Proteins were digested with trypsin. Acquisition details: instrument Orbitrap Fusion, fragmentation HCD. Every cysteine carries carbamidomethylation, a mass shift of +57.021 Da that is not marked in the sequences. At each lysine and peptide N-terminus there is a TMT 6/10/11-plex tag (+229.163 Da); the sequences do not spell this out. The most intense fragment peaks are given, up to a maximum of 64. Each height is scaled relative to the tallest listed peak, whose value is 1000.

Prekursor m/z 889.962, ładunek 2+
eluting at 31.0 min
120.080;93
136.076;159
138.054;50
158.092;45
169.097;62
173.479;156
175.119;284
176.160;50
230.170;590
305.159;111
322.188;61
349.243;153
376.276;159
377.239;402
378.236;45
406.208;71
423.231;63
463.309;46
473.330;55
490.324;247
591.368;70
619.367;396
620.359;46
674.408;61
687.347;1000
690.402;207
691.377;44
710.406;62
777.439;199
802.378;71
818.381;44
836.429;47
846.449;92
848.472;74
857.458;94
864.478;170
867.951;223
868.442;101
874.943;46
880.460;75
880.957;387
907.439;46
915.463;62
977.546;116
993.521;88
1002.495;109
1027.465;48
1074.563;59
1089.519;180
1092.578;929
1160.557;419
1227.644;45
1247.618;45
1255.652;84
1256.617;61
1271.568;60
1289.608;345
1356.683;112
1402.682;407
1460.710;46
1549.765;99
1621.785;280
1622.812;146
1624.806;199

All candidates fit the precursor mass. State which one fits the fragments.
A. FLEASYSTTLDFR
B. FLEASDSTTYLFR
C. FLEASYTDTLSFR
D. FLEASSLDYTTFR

D - FLEASSLDYTTFR. Tally of matched b and y ions: 12 for A, 12 for B, 12 for C and 21 for D.

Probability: 99%
Peak annotations:
y1: 175.119
y2: 322.188
y3: 423.231
y5: 687.347
y6: 802.378
y7: 915.463
y8: 1002.495
y9: 1089.519
y10: 1160.557
y11: 1289.608
y12: 1402.682
b1: 377.239
b2: 490.324
b3: 619.367
b4: 690.402
b5: 777.439
b6: 864.478
b7: 977.546
b8: 1092.578
b9: 1255.652
b10: 1356.683
y1-NH3: 158.092
y2-NH3: 305.159
y3-NH3: 406.208
y11-H2O: 1271.568
b6-H2O: 846.449
b8-H2O: 1074.563
a1: 349.243
a3: 591.368
a9: 1227.644
precursor-H2O^2+: 880.957
Imm-F: 120.080
Imm-Y: 136.076
whole tag: 230.170